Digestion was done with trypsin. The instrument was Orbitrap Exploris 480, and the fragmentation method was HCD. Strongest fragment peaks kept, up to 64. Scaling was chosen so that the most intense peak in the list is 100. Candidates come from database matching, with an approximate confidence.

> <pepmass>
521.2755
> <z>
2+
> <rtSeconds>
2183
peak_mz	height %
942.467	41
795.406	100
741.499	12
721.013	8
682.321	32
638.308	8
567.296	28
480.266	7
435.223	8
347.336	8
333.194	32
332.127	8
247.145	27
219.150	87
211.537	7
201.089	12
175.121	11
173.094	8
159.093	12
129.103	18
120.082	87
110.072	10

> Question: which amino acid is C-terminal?
K (lysine).

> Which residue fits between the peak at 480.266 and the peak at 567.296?
With a residue mass of 87.032, serine (S) matches the gap of 87.030.

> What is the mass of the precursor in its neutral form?
Computed: 1040.536 Da. Method: (m/z − 1.00728) × 2.

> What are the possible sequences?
{"VFLDSFWK": "99%"}

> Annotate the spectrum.
imm. F 120.082, y1-H2O 129.103, imm. W 159.093, a2 219.150, b2 247.145, y2 333.194, y3 480.266, y4 567.296, y5 682.321, y6 795.406, y7 942.467

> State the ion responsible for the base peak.
You are looking at y6 at m/z 795.406, which corresponds to the last 6 residues (LDSFWK), charge 1+.

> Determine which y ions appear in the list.
y2, y3, y4, y5, y6 and y7.

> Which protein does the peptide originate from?
RNA polymerase sigma factor 54 interaction domain protein (DEACI_0791, A0A8S0X6T4), residues 338 to 345.